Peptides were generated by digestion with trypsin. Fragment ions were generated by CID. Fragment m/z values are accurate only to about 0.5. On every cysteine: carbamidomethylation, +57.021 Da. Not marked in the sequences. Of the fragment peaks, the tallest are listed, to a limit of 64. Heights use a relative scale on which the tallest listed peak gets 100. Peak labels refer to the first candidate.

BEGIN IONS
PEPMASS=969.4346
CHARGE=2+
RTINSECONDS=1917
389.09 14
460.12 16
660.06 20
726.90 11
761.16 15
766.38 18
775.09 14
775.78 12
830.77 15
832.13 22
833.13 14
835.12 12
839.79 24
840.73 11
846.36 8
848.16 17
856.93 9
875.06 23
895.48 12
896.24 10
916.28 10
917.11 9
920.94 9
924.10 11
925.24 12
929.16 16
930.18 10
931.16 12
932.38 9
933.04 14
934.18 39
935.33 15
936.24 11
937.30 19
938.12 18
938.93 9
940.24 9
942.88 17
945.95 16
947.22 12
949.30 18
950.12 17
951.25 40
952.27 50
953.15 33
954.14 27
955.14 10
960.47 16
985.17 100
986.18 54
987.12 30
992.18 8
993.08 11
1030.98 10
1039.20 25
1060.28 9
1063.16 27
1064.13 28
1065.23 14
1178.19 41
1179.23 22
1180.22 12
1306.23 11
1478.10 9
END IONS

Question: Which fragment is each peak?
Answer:
389.09  y3
460.12  y4
660.06  y6
761.16  y7
832.13  y8
992.18  y9
1063.16  y10
1178.19  y11
1306.23  y12
839.79  y15^2
875.06  b7
945.95  b8
929.16  b8-NH3
775.09  y14^2 or b14^2
960.47  precursor-H2O^2
833.13  y8+i
930.18  b8-NH3+i
1179.23  y11+i

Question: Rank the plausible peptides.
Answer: MQEENKDACATAEALEK
Confidence in the match: 99%

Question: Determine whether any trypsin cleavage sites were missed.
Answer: Yes; the enzyme missed 1, after K6.

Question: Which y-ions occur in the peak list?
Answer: y3, y4, y6, y7, y8, y9, y10, y11, y12 and y15.